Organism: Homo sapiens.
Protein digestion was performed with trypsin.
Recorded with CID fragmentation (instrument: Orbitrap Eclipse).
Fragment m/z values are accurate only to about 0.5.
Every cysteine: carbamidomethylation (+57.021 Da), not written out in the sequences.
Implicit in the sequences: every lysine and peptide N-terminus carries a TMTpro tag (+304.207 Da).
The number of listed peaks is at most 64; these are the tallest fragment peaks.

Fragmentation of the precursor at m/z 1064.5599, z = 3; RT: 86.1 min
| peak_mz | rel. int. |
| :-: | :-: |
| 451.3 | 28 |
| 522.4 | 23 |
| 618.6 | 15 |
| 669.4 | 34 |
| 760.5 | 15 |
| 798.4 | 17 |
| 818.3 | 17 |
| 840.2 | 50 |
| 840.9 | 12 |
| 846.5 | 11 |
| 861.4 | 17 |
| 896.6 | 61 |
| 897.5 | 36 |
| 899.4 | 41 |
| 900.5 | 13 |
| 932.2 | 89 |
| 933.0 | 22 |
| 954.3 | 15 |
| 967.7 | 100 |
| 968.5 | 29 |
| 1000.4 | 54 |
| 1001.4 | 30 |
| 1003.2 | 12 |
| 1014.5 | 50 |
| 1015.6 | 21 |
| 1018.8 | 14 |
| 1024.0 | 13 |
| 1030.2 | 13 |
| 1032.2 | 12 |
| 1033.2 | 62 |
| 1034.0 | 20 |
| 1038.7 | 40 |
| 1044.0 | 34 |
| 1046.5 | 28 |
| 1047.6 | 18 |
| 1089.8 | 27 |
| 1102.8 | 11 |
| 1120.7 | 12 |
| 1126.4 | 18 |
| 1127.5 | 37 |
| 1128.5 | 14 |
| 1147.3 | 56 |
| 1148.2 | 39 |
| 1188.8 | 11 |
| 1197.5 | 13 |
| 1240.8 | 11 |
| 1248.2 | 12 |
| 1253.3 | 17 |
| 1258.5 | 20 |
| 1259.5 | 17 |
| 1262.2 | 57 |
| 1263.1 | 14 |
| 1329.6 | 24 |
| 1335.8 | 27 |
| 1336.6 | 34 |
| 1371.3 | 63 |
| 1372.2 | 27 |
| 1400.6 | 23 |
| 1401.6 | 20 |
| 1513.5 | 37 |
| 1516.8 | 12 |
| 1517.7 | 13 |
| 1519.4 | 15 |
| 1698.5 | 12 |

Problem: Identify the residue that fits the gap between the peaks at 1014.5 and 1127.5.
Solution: gap=113.0; residue=leucine or isoleucine (L/I); residue mass=113.1

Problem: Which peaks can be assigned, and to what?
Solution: 967.7 b17(2+), 932.2 b16(2+), 1371.3 b24(2+), 1033.2 b18(2+), 896.6 b15(2+), 1262.2 b22(2+), 1147.3 b20(2+), 840.2 b14(2+), 1014.5 y6, 899.4 y5, 1127.5 y7, 1513.5 y11, 669.4 y3, 451.3 y1, 1089.8 b19(2+), 1335.8 b23(2+), 1329.6 y9, 522.4 y2, 1400.6 y10, 1015.6 y6+i, 1258.5 y8, 1401.6 y10+i, 1259.5 y8+i, 1253.3 b22-18(2+), 798.4 y4, 954.3 b7, 760.5 b5, 1128.5 y7+i, 900.5 y5+i, 1024.0 b18-18(2+), 1197.5 b21(2+), 1188.8 b21-18(2+)

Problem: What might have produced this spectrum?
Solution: ALEAAHGPGQANQEIAAMIDTEFAK
Estimated confidence: confident

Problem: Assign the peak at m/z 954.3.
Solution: Assignment for m/z 954.3: b7, i.e. the first 7 residues (ALEAAHG), charge 1+.

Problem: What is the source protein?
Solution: TGF-beta-activated kinase 1 and MAP3K7-binding protein 1 (TAB1, Q15750), residues 295 to 319.